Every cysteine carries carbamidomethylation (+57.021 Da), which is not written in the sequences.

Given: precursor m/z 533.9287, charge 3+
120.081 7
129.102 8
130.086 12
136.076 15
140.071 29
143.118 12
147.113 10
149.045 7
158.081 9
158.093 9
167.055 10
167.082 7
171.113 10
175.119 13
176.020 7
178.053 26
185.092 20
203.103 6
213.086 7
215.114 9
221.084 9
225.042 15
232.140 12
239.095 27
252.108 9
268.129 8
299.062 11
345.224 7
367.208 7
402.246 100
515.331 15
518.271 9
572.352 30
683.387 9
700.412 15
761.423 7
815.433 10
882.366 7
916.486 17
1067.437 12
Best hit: ETTTNHTDQGLGLGR
Confidence: confident
Modified residues: none | Molecular formula: C64H106N22O26 | Theoretical neutral mass: 1598.7649 Da | Mass error: -0.4 ppm | Bond coverage: 9 of 14 | Termini: one end was not made by the enzyme | Order taken from the database: E1-H6
Fragment assignments: [(143.12, "int. GL-CO"), (158.09, "y1-NH3"), (171.11, "int. GL"), (175.12, "y1"), (203.10, "a2"), (213.09, "b2-H2O"), (215.11, "y2-NH3"), (232.14, "y2"), (252.11, "int. NH"), (345.22, "y3"), (402.25, "y4"), (515.33, "y5"), (518.27, "y10-H2O^2"), (572.35, "y6"), (683.39, "y7-NH3"), (700.41, "y7"), (815.43, "y8"), (882.37, "b8-H2O"), (916.49, "y9"), (1067.44, "b10-H2O")]

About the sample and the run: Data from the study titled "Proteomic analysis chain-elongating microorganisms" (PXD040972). Sample details: organism: Clostridium kluyveri-dominated enrichment culture; material: cell pellet; medium: mineral medium. Proteolysis was carried out with trypsin. Spectra were acquired by HCD fragmentation; the instrument was Q Exactive.